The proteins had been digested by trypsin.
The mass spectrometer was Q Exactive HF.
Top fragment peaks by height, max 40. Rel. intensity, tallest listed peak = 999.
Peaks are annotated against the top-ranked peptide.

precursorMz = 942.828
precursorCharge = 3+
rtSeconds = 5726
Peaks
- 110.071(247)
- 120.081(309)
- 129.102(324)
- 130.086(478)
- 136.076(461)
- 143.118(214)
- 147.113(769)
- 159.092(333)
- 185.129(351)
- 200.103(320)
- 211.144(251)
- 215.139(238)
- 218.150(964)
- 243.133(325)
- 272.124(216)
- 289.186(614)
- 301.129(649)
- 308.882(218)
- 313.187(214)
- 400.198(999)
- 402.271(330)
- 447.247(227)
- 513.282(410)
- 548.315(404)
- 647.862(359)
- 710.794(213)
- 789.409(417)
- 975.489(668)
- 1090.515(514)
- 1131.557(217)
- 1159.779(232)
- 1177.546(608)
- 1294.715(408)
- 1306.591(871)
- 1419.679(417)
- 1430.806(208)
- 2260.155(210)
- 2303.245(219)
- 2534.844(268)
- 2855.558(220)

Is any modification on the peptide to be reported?
No modification to report.

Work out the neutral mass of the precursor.
2825.462 Da, obtained as 3 × (m/z − 1.00728).

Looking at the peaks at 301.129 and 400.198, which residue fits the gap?
Gap 99.069: valine (V), residue mass 99.068.

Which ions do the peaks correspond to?
| m/z | ion |
|---|---|
| 147.113 | y1 +K |
| 218.150 | y2 +A |
| 289.186 | y3 +A |
| 402.271 | y4 +L |
| 789.409 | y8 |
| 975.489 | y9 +W |
| 1090.515 | y10 +D |
| 1177.546 | y11 +S |
| 1306.591 | y12 +E |
| 1419.679 | y13 +L |
| 301.129 | b2 +YH |
| 400.198 | b3 +V |
| 513.282 | b4 +L |
| 548.315 | b10²⁺ |
| 1294.715 | b12 +QA |
| 647.862 | b12²⁺ |
| 129.102 | y1-H2O |
| 130.086 | y1-NH3 |
| 447.247 | b8-H2O²⁺ |
| 185.129 | internal IA |
| 200.103 | internal AQ |
| 211.144 | internal LP |
| 215.139 | internal IT |
| 243.133 | internal LE |
| 313.187 | internal IAQ |
| 110.071 | imm(H) |
| 136.076 | imm(Y) |
| 159.092 | imm(W) |

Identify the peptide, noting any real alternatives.
YHVLPSITIAQAILESDWGNSELAAK, probability 99%

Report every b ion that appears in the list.
b2, b3, b4, b10 and b12.

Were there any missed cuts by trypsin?
Zero missed sites.